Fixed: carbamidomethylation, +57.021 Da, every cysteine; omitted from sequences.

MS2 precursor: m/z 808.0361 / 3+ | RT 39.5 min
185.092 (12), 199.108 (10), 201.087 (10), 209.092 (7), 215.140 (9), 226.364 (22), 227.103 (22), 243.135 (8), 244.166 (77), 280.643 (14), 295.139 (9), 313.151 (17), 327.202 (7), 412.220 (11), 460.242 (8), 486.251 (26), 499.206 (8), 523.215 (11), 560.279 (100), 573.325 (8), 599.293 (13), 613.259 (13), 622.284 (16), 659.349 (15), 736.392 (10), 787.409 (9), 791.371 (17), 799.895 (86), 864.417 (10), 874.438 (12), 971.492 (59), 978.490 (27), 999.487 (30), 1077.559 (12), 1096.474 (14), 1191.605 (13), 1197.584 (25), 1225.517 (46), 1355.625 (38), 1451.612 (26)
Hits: {"SPADELSHCVEPEPSQVPGGSSR": "90%"}
Modified residues: only the fixed ones | Molecular formula: C99H156N30O39S | Monoisotopic mass: 2421.0867 Da | Precursor error: -0.1 ppm | Matched intensity: 55% | Order taken from the database: S1-P2, A3-C9, P12-E13, P18-R23
Matched peaks:
185.092: b2
199.108: internal-EP-CO
209.092: internal-EP-H2O
215.140: internal-EL-CO
227.103: internal-EP
243.135: internal-EL
280.643: y6 2+
295.139: internal-PSQ-H2O
313.151: internal-PSQ
412.220: internal-PSQV
486.251: y10 2+
499.206: b9 2+
560.279: y6
599.293: y12 2+
613.259: b11 2+
659.349: y7
787.409: y8
874.438: y9
971.492: y10
1096.474: b10
1197.584: y12
1225.517: b11
1451.612: b13

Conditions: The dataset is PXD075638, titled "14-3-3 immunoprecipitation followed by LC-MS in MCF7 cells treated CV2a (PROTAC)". This sample is of Homo sapiens origin. The protease here was trypsin. MS/MS on Orbitrap Exploris 480, fragmentation by HCD.